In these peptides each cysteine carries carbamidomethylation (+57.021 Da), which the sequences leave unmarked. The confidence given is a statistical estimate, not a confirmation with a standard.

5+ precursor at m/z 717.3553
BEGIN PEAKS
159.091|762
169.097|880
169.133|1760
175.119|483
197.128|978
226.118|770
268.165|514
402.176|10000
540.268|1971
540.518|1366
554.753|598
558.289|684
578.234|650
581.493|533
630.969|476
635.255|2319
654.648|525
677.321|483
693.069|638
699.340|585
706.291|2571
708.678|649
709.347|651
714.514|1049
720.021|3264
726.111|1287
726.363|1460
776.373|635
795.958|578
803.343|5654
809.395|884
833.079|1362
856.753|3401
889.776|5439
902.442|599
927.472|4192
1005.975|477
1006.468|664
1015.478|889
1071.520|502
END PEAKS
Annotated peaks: y1 175.119; y5 578.234; y6 635.255; y7 706.291; y8 803.343; y8^2+ 402.176; b15^2+ 677.321; b24^3+ 776.373; b25^3+ 809.395; b26^3+ 833.079; b27^3+ 856.753; b28^3+ 889.776; b29^3+ 927.472; b12-H2O^2+ 554.753; int(PA) 169.097; int(PQ) 226.118
Suggested sequence: GADHTASASLQSVAGTEPGRHPQAVAAVLPAGGCGER
Est. probability: 90%
Mods: only the fixed ones
Share of listed intensity explained: 64%
Cleavages seen: 11 of 36

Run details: The protease here was trypsin. Precursor fragmentation: HCD.